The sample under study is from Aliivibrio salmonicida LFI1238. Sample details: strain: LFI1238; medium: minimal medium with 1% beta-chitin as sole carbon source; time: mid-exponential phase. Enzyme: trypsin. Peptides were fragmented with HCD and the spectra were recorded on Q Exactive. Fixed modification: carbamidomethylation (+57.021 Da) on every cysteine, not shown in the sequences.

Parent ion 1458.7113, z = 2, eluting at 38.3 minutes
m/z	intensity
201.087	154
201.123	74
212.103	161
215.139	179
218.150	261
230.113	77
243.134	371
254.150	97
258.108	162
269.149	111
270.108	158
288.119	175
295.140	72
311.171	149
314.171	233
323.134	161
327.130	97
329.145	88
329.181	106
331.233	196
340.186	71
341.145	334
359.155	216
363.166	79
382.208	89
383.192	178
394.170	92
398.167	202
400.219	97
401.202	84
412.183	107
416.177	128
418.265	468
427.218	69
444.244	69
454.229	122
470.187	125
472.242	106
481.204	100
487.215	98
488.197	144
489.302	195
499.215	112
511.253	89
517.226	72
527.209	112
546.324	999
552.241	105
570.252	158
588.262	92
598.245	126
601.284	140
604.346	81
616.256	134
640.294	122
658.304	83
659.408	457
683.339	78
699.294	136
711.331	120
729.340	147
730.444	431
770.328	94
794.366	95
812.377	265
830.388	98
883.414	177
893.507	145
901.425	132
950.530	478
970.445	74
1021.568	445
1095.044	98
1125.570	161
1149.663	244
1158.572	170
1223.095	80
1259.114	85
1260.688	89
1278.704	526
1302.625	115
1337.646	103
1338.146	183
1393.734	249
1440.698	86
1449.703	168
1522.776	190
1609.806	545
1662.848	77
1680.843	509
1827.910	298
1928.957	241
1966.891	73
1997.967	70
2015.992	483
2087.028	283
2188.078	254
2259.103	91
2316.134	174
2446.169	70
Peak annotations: [(546.324, "y6"), (1609.806, "y16"), (1278.704, "y13"), (1680.843, "y17"), (2015.992, "y20"), (950.530, "y10"), (418.265, "y4"), (659.408, "y7"), (1021.568, "y11"), (730.444, "y8"), (243.134, "b2"), (1827.910, "y18"), (2087.028, "y21"), (812.377, "b9-H2O"), (218.150, "y2"), (2188.078, "y22"), (1393.734, "y14"), (1149.663, "y12"), (1928.957, "y19"), (314.171, "b3"), (359.155, "EASA internal"), (331.233, "y3"), (489.302, "y5"), (1522.776, "y15"), (1338.146, "y28^2 M+1"), (215.139, "a2"), (383.192, "b4-H2O"), (883.414, "b10-H2O"), (288.119, "EAS internal"), (2316.134, "y24"), (1158.572, "y24^2"), (1449.703, "p-H2O^2"), (258.108, "AEG internal"), (212.103, "ASA-H2O internal"), (270.108, "EAS-H2O internal"), (201.087, "EA internal"), (311.171, "EKA-H2O internal"), (729.340, "b8"), (893.507, "y9"), (601.284, "b6"), (901.425, "b10"), (454.229, "b5-H2O"), (640.294, "b7-H2O"), (711.331, "b8-H2O"), (329.181, "EKA internal"), (472.242, "b5"), (1337.646, "y28^2"), (830.388, "b9"), (2259.103, "y23"), (1260.688, "y13-H2O"), (329.145, "AEGA internal"), (401.202, "b4"), (658.304, "b7"), (1223.095, "y25^2"), (363.166, "AGYA internal"), (230.113, "ASA internal"), (201.123, "y2-NH3"), (970.445, "b11-H2O"), (1966.891, "b20"), (1997.967, "y20-H2O"), (444.244, "a5")]
Plausible peptides:
* IEASAEGATASTFASEDEKAGYAIGASLAK, 99%
Modifications: none
Calculated monoisotopic mass: 2915.4036 Da
Error: +1.5 ppm
Cleavages seen: 27 of 29
From protein: Peptidyl-prolyl cis-trans isomerase (fkpA, B6EPR0)
Species: Aliivibrio salmonicida